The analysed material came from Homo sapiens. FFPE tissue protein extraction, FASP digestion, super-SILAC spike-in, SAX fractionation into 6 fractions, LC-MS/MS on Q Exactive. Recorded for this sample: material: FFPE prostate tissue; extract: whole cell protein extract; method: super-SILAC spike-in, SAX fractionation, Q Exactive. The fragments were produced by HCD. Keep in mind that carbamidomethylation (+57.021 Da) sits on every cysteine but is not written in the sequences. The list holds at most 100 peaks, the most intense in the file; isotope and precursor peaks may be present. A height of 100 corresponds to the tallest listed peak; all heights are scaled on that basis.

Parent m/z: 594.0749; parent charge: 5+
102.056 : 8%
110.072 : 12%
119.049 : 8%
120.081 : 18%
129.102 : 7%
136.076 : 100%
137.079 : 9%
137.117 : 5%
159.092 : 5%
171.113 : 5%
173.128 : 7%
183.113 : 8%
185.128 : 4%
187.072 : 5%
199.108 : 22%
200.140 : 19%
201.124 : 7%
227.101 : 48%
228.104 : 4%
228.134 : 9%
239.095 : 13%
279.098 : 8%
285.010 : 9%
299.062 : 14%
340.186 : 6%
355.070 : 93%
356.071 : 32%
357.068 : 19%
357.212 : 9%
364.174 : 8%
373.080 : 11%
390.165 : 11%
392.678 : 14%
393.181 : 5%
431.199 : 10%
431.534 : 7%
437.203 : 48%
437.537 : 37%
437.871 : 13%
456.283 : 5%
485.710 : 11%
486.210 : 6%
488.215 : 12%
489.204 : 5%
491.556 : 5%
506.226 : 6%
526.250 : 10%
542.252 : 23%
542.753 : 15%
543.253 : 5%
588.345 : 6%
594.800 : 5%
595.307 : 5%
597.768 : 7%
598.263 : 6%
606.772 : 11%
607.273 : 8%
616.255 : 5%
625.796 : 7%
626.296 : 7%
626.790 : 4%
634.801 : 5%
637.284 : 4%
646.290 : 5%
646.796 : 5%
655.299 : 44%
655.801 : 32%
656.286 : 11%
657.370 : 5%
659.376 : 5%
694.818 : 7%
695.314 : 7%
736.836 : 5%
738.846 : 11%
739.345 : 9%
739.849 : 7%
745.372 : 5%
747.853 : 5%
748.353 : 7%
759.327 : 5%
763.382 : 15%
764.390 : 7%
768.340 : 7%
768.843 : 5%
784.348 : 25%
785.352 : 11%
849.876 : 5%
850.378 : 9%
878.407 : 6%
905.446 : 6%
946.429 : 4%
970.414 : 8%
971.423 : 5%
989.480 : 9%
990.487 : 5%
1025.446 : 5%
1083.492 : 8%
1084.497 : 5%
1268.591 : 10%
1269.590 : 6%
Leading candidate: QVYDPKYCLTPEYPELGEPAHN(+0.98)HHA (confidence 90%)
PTMs: deamidation on N22; Chemical formula: C133H188N34O42S; Mass error: +1.3 ppm; Backbone bonds with an ion: 11 of 24; Organism: Homo sapiens; Residues whose order the peaks leave open: Q1-V2, Y3-D4, P5-T10, P11-E12, G17-E18, P19-A20, H21-N22, H23-A25
Peak assignments:
mz,ion
102.056,imm(E)
110.072,imm(H)
136.076,imm(Y)
137.079,imm(Y)+i
171.113,int LG
187.072,int GE
199.108,int TP
200.140,a2
227.101,int PE
228.104,int PE+i
228.134,b2
279.098,int YD
340.186,int PEL
364.174,y3
390.165,int PEY
392.678,y7²⁺
393.181,y7²⁺+i
437.203,y12³⁺
437.537,y12³⁺+i
437.871,y12³⁺+2i
485.710,y9²⁺
486.210,y9²⁺+i
488.215,b4-H2O
489.204,b4-NH3
491.556,y13³⁺
506.226,b4
526.250,int PELGE
542.252,y10²⁺
542.753,y10²⁺+i
543.253,y10²⁺+2i
597.768,y11-H2O²⁺
606.772,y11²⁺
607.273,y11²⁺+i
616.255,y5
625.796,b10-H2O²⁺
626.296,b10-NH3²⁺
634.801,b10²⁺
646.290,y12-H2O²⁺
646.796,y12-H2O²⁺+i
655.299,y12²⁺
655.801,y12²⁺+i
736.836,y13²⁺
738.846,b12-H2O²⁺
739.345,b12-H2O²⁺+i
739.849,b12-H2O²⁺+2i
747.853,b12²⁺
748.353,b12²⁺+i
763.382,int PKYCLT
764.390,int PKYCLT+i
784.348,y7
785.352,y7+i
849.876,y15²⁺
850.378,y15²⁺+i
970.414,y9
971.423,y9+i
1083.492,y10
1084.497,y10+i
1268.591,b10
1269.590,b10+i